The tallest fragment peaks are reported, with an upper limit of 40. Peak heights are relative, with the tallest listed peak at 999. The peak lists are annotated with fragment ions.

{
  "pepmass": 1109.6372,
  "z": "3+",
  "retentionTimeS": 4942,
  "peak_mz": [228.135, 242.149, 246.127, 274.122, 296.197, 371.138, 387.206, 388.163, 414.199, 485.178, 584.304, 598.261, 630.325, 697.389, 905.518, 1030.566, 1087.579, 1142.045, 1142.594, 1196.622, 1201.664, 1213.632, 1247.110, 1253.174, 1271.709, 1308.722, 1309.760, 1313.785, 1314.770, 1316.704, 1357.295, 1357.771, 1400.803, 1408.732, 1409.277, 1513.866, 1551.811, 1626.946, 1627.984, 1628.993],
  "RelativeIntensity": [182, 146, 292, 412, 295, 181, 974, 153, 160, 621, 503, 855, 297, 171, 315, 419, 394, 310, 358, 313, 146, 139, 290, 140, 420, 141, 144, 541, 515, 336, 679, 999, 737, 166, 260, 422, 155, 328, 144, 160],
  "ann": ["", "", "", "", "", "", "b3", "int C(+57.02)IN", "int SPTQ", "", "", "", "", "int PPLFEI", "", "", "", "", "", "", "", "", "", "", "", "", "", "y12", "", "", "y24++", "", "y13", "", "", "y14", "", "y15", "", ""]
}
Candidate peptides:
#1 LLC(+57.02)INPPLFEIYQVLLSPTQHHVALIGIK (prob. 0.60)
#2 none of these (prob. 0.40)

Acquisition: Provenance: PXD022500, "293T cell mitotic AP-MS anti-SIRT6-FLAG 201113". The sample analysed here came from Homo sapiens. Experimental condition: strain: HEK293T; material: cells; treatment: paclitaxel (mitotic arrest); time: mitosis; medium: DMEM with 10% fetal bovine serum; extract: anti-FLAG immunoprecipitation, in-gel digest. The protein sample was treated with trypsin for digestion. Peptides were fragmented with HCD and the spectra were recorded on Q Exactive HF.